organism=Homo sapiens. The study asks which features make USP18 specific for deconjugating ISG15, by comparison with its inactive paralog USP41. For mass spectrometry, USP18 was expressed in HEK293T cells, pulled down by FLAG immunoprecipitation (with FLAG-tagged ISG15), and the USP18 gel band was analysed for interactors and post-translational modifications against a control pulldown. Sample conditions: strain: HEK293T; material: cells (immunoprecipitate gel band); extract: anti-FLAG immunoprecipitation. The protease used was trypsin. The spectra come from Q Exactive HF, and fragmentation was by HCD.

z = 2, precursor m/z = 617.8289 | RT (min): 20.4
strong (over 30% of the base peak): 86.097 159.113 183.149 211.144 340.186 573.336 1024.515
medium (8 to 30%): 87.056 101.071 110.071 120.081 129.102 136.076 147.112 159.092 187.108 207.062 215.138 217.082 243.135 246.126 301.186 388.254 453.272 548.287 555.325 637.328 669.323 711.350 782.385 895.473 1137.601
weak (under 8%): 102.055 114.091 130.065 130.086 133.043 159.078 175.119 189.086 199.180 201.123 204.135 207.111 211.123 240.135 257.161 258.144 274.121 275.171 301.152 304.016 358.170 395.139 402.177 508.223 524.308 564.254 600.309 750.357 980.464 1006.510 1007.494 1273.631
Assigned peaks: 183.149 [a2], 86.097 [Imm-L/I], 211.144 [b2], 1024.515 [y8], 340.186 [b3], 782.385 [y6], 895.473 [y7], 136.076 [Imm-Y], 1137.601 [y9], 711.350 [y5], 129.102 [y1-H2O], 243.135 [internal LE], 548.287 [y4], 246.126 [internal C(cam)L-CO], 147.112 [y1], 215.138 [internal LE-CO], 388.254 [y3], 453.272 [b4], 101.071 [Imm-Q], 275.171 [y2], 258.144 [y2-NH3], 395.139 [internal AYC(cam)], 133.043 [Imm-C(cam)], 1006.510 [y8-H2O], 130.086 [y1-NH3], 257.161 [y2-H2O], 1007.494 [y8-NH3], 102.055 [Imm-E], 524.308 [b5], 508.223 [internal LAYC(cam)], 274.121 [internal C(cam)L]
Peptide candidates: {"PLELAYC(cam)LQK": "confident"}
Theoretical neutral mass: 1233.6427 Da
Cleavages seen: 9 of 9
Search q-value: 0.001
Protein: Ubl carboxyl-terminal hydrolase 18 (USP18, Q9UMW8)
Residues: 120-129
Neutral mass: 1233.643 Da